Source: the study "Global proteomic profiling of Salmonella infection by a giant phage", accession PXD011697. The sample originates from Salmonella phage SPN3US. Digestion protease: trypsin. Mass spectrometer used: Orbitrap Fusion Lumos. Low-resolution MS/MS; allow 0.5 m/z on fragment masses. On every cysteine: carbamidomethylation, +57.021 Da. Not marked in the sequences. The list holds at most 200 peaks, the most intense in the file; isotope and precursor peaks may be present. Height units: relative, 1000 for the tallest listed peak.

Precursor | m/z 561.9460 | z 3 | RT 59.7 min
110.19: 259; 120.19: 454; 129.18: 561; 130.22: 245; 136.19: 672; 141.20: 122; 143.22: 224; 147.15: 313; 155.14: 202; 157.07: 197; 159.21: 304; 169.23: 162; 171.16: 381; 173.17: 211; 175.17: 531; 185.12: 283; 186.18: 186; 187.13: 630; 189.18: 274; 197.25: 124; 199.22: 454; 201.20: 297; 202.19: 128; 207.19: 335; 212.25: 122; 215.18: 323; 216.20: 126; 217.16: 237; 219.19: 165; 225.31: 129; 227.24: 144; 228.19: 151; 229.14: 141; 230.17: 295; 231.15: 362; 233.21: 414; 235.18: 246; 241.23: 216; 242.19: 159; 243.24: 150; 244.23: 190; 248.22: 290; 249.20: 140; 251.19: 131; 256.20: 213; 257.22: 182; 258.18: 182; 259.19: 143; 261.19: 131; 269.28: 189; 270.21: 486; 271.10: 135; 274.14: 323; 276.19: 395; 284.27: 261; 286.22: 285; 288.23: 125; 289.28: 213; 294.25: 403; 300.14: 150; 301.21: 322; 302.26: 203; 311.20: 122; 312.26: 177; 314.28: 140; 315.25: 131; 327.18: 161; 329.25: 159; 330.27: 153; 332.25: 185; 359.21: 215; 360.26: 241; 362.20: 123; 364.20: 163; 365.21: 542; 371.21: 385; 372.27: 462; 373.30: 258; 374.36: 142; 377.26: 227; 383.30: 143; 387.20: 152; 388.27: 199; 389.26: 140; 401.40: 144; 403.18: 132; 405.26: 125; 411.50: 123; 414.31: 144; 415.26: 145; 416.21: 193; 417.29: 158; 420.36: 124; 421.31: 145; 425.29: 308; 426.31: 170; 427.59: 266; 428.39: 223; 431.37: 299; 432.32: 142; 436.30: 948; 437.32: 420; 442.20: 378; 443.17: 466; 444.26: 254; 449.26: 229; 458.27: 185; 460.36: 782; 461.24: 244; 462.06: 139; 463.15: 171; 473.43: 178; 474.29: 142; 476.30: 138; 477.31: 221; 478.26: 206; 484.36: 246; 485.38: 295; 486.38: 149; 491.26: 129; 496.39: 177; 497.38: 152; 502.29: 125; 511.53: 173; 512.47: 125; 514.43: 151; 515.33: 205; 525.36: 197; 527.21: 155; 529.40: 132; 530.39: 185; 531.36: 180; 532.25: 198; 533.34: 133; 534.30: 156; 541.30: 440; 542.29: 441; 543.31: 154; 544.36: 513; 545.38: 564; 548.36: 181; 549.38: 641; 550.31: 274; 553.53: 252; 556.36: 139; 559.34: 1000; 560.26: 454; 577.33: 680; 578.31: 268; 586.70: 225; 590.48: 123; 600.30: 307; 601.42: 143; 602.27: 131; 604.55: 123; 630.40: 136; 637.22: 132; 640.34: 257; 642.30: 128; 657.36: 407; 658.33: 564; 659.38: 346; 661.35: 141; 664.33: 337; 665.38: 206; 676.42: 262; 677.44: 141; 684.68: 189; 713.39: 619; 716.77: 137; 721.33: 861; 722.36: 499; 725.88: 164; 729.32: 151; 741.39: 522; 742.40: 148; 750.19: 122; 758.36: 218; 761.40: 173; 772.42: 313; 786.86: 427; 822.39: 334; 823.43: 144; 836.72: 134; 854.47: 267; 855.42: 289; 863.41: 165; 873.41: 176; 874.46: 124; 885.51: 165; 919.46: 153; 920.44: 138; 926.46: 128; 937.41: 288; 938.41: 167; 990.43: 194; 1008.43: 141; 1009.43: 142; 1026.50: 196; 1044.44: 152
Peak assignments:
559.34: b5-H2O or b11-H2O^2+
436.30: y4
721.33: y7
577.33: b5
549.38: y5
658.33: b6-H2O
365.21: y3
722.36: y7 M+1
120.19: imm F
294.25: y2
276.19: b2
664.33: y6
822.39: y8
147.15: y1
937.41: y9
550.31: y5 M+1
578.31: b5 M+1
676.42: b6
377.26: b3
359.21: b3-H2O
258.18: b2-H2O
938.41: y9 M+1
823.43: y8 M+1
677.44: b6 M+1
1008.43: y10
Rank 1: QFTTVVADTGDIAAM(ox)K
Confidence in the match: 99%
Elemental formula: C72H118N18O26S; Calculated monoisotopic mass: 1682.8185 Da; Error: -1.4 ppm; Backbone bonds with an ion: 13 of 15; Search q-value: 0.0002; Observed mass: 1682.816 Da; Order not shown by the fragments: Q1-F2, T4-V5